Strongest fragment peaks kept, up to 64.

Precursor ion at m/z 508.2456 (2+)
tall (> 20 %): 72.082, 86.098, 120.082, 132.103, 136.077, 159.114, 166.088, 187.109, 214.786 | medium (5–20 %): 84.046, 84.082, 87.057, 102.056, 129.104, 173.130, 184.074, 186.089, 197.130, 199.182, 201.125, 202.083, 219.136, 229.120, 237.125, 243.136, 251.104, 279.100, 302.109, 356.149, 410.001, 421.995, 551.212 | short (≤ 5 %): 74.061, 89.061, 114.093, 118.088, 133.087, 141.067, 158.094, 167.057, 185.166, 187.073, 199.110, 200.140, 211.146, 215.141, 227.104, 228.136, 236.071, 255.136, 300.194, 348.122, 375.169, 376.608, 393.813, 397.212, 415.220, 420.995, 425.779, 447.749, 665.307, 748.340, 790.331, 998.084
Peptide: SVIDYSNAF
Conf.: very high, 99%
Modified residues: none
Molecular formula: C46H66N10O16
Mass error: +10.6 ppm
Explained intensity: 64%
Bond coverage: 5 of 8
Source protein: Retrotransposon-derived protein PEG10 (PEG10, Q86TG7)
Taxon: Homo sapiens
Peak annotations:
V immonium: 72.082
L/I immonium: 86.098
N immonium: 87.057
F immonium: 120.082
Y immonium: 136.077
int NA-CO: 158.094
a2: 159.114
y1: 166.088
int SN-H2O: 184.074
int NA: 186.089
b2: 187.109
int ID-CO: 201.125
int SN: 202.083
int ID: 229.120
y2: 237.125
int YS: 251.104
int DY: 279.100
b3: 300.194
b4-H2O: 397.212
b4: 415.220

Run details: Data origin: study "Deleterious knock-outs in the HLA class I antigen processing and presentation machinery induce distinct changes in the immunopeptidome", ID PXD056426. organism=Homo sapiens. The peptides went into the measurement without being digested by a protease. The fragmentation method was HCD, and the measurements were made on Q Exactive HF.